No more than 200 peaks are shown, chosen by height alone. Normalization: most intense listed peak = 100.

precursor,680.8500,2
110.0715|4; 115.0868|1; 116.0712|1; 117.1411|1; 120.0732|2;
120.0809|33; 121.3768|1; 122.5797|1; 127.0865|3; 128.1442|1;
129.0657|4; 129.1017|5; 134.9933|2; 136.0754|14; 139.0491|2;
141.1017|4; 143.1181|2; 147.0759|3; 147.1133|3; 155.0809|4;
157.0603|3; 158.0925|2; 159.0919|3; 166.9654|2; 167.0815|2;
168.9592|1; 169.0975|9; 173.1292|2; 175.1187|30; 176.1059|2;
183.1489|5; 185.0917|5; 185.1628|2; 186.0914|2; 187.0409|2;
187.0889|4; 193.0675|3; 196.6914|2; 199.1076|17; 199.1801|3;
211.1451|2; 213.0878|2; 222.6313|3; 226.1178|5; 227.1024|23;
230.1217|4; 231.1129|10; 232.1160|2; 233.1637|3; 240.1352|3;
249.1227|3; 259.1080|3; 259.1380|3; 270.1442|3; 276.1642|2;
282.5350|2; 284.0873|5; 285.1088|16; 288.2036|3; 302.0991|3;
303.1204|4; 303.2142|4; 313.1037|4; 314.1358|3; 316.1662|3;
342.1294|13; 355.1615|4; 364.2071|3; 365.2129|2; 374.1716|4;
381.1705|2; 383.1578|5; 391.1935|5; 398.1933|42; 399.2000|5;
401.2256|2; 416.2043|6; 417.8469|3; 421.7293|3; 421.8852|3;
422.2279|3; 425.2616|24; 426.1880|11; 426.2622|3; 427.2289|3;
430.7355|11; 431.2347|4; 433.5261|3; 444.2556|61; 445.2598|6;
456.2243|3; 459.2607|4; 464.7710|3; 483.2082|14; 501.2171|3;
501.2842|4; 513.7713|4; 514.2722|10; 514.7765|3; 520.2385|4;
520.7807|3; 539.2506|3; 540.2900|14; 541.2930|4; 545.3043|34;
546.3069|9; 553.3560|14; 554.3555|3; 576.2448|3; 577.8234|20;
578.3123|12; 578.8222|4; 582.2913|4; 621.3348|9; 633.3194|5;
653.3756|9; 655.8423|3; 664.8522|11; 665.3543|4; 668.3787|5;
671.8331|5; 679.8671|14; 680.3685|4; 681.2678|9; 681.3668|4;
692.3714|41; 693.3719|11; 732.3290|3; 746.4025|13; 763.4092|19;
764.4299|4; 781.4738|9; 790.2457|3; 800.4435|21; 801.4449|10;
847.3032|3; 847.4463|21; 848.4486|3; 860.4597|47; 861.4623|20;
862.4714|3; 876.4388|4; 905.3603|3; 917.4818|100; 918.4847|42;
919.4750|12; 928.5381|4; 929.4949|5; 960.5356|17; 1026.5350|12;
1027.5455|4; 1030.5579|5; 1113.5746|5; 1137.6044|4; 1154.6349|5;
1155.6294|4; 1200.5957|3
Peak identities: 175.1187 y1+ +R, 276.1642 y2+ +T, 444.2556 y4+ +PA, 545.3043 y5+ +T, 692.3714 y6+ +F, 763.4092 y7+ +A, 860.4597 y8+ +P, 430.7355 y8++, 917.4818 y9+ +G, 1030.5579 y10+ +L, 158.0925 y1-NH3+, 259.1380 y2-NH3+, 427.2289 y4-NH3+, 421.7293 y8-H2O++, 143.1181 a1+, 226.1178 internal GPA, 270.1442 internal TPA, 316.1662 internal PAF, 120.0809 Imm-F, 422.2279 y8-H2O++ M+1, 431.2347 y8++ M+1, 445.2598 y4+ M+1, 546.3069 y5+ M+1, 693.3719 y6+ M+1, 861.4623 y8+ M+1, 862.4714 y8+ M+2, 918.4847 y9+ M+1
Proposed sequence: (ac)-KC(cam)LGPAFTPATR, 85%
Mods: acetylation on the N-terminus and carbamidomethylation on C2
Chemical formula: C60H97N17O17S
Calculated monoisotopic mass: 1359.6969 Da
Precursor error: -8.4 ppm
Intensity explained: 40%
Bonds covered: 9 of 11
Protein: Neuroglobin (NGB, Q9NPG2)
Protein positions: 119-130
Species: Homo sapiens
Observed mass: 1359.685 Da
Residues the ladder does not order: K1-C2, P9-A10

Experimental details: The biological source of the sample is Homo sapiens. Fragmentation mode: HCD.